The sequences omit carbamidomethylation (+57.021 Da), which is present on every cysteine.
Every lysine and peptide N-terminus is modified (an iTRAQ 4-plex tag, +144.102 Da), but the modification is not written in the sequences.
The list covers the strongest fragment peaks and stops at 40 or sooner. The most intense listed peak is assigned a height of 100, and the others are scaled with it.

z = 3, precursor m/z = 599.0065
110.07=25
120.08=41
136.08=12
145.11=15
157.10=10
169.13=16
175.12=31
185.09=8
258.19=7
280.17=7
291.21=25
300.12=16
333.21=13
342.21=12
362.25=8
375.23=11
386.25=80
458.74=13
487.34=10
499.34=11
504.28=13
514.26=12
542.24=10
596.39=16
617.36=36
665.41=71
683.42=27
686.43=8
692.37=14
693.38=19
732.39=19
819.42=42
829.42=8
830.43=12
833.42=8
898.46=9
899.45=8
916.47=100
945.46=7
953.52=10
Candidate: LQPLSPVPSDIEISR
Match confidence: confident
Next best: nothing close
Monoisotopic mass: 1794.0009 Da
Precursor mass error: -1.8 ppm
Share of listed intensity explained: 66%
Backbone bonds with an ion: 11 of 14
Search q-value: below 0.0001
Source protein: Monofunctional C1-tetrahydrofolate synthase, mitochondrial (Mthfd1l, Q3V3R1)
Organism: Mus musculus
Neutral mass: 1793.998 Da
Residues whose order the peaks leave open: P3-L4, P6-V7, I13-S14
Peak identities:
916.47 y8
386.25 b2
665.41 b5-H2O
819.42 y7
617.36 y5
175.12 y1
683.42 b5
732.39 y6
300.12 int PSD
596.39 b4
145.11 whole tag
458.74 y8²⁺
504.28 y4
375.23 y3
157.10 int SP-CO
542.24 int PSDIE
898.46 y8-H2O
899.45 y8-NH3
185.09 int SP
258.19 b1

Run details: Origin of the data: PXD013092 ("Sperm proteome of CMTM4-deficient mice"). Organism(s): Mus musculus. Proteolytic enzyme: trypsin. Tandem mass spectra were obtained on Q Exactive.